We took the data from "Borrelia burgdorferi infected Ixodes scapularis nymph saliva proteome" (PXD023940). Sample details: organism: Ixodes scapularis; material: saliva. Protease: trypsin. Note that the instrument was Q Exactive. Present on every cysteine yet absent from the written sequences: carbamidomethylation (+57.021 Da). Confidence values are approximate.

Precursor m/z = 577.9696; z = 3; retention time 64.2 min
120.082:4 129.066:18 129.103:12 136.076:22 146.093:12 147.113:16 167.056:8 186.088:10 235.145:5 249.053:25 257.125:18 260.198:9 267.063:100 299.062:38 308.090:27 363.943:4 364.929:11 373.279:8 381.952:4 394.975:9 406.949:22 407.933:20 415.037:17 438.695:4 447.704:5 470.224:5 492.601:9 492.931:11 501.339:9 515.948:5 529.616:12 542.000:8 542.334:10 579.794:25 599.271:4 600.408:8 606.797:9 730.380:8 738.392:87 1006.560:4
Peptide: AGQPEDKENYVQLLK [0.99]
Calculated mass: 1730.8839 Da
Precursor mass error: +1.8 ppm
Explained intensity: 37%
Cleavages seen: 8 of 14
Matched peaks:
ion	m/z
y1	147.113
y2	260.198
y3	373.279
y4	501.339
y5	600.408
y8	1006.560
y12++	738.392
y12+++	492.601
b2	129.066
b3	257.125
y1-H2O	129.103
internal PEDK	470.224
internal PEDKE	599.271
imm. Y	136.076
y12+++ 13C	492.931